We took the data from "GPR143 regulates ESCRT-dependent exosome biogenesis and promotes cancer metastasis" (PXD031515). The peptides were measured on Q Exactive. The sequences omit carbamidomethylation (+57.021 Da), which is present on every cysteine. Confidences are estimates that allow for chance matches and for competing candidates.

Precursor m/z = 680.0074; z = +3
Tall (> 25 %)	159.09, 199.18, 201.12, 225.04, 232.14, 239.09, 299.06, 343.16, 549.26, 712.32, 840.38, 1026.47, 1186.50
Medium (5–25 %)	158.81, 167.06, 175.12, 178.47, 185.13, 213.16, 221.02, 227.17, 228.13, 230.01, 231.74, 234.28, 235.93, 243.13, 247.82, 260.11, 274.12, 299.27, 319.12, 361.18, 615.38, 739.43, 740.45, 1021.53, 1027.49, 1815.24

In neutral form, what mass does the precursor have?
A neutral mass of 2037.000 Da follows from (m/z − 1.00728) × 3.

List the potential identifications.
VQDLIGLICWQYTSEGR, confident

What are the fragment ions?
- immonium W, 159.09
- y1, 175.12
- internal LI-CO, 199.18
- internal LI, 227.17
- b2, 228.13
- y2, 232.14
- internal IC, 274.12
- b3, 343.16
- y3, 361.18
- y5, 549.26
- y6, 712.32
- b7, 739.43
- y7, 840.38
- y8, 1026.47
- y8 13C, 1027.49
- y9, 1186.50

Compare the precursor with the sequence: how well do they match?
From the calculated m/z, 680.0069, an error of +0.7 ppm follows.